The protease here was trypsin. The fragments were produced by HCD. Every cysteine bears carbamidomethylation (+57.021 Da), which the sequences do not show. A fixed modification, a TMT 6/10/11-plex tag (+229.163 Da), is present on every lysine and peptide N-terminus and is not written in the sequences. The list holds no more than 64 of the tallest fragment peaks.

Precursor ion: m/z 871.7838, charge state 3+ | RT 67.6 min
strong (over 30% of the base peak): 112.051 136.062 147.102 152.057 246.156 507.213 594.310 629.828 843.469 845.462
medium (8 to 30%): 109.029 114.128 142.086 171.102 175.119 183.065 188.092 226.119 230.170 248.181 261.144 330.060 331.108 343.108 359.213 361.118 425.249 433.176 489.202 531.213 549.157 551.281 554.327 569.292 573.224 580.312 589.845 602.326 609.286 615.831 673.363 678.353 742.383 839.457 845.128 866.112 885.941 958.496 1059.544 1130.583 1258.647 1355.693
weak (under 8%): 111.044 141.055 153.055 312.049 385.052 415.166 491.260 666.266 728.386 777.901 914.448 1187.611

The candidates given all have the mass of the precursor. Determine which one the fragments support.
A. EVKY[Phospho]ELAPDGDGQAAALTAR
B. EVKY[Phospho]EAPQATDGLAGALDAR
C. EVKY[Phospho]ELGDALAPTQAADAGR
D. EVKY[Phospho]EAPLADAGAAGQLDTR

Candidate B, EVKY[Phospho]EAPQATDGLAGALDAR. The b and y ions that match come to 5 for A, 19 for B, 4 for C and 8 for D.

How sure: 0.99
Peaks accounted for: 175.119 y1+; 246.156 y2+; 602.326 y6+; 673.363 y7+; 843.469 y9+; 958.496 y10+; 1059.544 y11+; 1130.583 y12+; 359.213 b1+; 1187.611 b5+; 594.310 b5++; 1258.647 b6+; 629.828 b6++; 1355.693 b7+; 678.353 b7++; 742.383 b8++; 777.901 b9++; 885.941 b11++; 914.448 b12++; 866.112 precursor-NH3+++; 230.170 whole tag